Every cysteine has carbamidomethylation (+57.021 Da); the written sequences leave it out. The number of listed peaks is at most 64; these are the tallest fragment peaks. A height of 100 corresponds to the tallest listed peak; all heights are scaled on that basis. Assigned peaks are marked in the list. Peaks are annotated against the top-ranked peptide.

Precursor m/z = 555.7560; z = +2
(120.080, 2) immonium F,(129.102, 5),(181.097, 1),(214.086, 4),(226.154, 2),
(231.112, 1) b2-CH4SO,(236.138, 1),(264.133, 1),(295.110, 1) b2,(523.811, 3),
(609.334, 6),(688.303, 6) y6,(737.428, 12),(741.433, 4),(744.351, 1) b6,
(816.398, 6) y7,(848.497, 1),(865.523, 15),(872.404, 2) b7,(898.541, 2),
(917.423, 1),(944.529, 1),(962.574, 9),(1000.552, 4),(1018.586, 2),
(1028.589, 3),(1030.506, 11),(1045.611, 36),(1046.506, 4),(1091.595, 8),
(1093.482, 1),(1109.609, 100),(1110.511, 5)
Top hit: FM[Oxidation]KPSHQGY (0.90)
Modifications: oxidation on M2
Molecular formula: C50H71N13O14S
Calculated monoisotopic mass: 1109.4964 Da
Explained intensity: 7%
Bonds covered: 4 of 8
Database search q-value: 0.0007
From protein: S-adenosylmethionine decarboxylase proenzyme (AMD1, P17707)
Residues whose order the peaks leave open: F1-M2, P4-H6, G8-Y9

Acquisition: The sample: organism: Homo sapiens infected with Mycobacterium bovis BCG; strain: THP-1; material: macrophage-like cells (PMA-differentiated); treatment: infection with BCG-GFP; extract: HLA class I-bound peptides (W6/32 immunoprecipitation); fraction: pooled even HPLC fractions. Sample preparation did not include digestion with a protease. Instrument | Orbitrap Fusion Lumos.